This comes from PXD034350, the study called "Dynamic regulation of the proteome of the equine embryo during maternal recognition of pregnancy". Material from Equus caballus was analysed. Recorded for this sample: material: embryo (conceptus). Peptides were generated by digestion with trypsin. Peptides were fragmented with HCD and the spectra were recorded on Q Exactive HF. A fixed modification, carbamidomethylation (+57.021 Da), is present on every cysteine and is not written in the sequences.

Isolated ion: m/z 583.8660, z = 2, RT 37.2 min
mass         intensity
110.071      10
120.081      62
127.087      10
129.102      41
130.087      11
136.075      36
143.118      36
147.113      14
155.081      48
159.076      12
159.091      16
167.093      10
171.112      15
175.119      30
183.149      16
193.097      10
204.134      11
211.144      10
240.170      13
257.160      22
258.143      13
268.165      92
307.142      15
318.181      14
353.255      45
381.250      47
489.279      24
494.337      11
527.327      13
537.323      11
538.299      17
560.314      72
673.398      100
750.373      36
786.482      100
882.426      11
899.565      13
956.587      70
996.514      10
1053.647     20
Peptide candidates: {"IPGIIIAASGVR": 0.99}
PTMs: none; Formula: C53H95N15O14; Theoretical neutral mass: 1165.7183 Da; Explained intensity: 66%; Cleavages seen: 8 of 11; Protein: DNA replication licensing factor MCM5 (MCM5, A0A9L0RYX5); Organism: Equus caballus; Precursor neutral mass: 1165.717 Da; Order not shown by the fragments: A8-V11
Fragment matches: 127.09 int. PG-CO | 155.08 int. PG | 159.08 int. AS | 175.12 y1 | 183.15 a2 | 211.14 b2 | 240.17 a3 | 257.16 y2-NH3 | 268.17 b3 | 353.26 a4 | 381.25 b4 | 489.28 y5 | 494.34 b5 | 527.33 y11^2 | 560.31 y6 | 673.40 y7 | 786.48 y8 | 899.57 y9 | 956.59 y10 | 1053.65 y11
Likely also present: AVFVPDIYSR, 2+, precursor 583.81. Ions: 171.11 b2 | 318.18 b3 | 538.30 y4 | 750.37 y6 | 996.51 y8